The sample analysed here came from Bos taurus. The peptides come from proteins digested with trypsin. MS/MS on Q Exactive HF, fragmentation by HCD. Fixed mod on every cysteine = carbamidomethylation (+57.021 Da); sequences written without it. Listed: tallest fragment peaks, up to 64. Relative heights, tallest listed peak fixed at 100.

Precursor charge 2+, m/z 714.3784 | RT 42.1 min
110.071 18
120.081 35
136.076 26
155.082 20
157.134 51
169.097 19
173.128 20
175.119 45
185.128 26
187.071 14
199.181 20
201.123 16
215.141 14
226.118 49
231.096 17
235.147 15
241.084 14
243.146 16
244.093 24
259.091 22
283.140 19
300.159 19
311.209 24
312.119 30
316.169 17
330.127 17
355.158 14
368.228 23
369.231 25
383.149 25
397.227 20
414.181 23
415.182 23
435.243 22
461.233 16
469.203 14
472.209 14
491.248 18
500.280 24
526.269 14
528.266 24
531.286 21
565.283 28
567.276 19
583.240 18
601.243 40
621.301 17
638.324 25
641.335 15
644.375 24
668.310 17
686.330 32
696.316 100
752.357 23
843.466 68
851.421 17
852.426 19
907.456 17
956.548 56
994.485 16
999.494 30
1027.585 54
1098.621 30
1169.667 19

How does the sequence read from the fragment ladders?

The precursor, m/z 714.3784 with charge state 2+, has neutral mass 1426.742 Da.

From a start of water plus a proton (19.018), the y ions read from the C-terminal end:
y1 175.119: +156.101 = R
y? 531.286: +356.167 = a gap (residues unknown)
y? 644.375: +113.089 = L/I
y? 843.466: +199.091 = tentatively A + Q, order unknown
y? 956.548: +113.082 = L/I
y? 1027.585: +71.037 = A
y? 1098.621: +71.036 = A
y? 1169.667: +71.046 = A
Subtracting the last y ion from MH+: 258.08 = maybe E + E

b series, read from the N-terminus, starting from a proton (1.007):
b2 259.091: +258.084 = maybe E + E
b3 330.127: +71.036 = A

That gives [258.084]AAAL[199.091]L[356.167]R; these steps do not settle the rest. L is written for L/I.

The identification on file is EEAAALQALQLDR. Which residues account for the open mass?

258.084 Da is EE, whose residues add up to 258.085.
199.091 Da is QA, whose residues add up to 199.096.
356.167 Da is QLD, whose residues add up to 356.170.
The peptide's calculated mass is 1426.742 Da.

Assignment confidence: firm
Fragment annotation:
b7-NH3	696.316
y7	843.466
y8	956.548
y9	1027.585
y1	175.119
b3-H2O	312.119
y10	1098.621
y5	644.375
b2	259.091
y4	531.286
b6-H2O	567.276
y11	1169.667
b3	330.127
a2	231.096
y12-NH3++	641.335
b2-H2O	241.084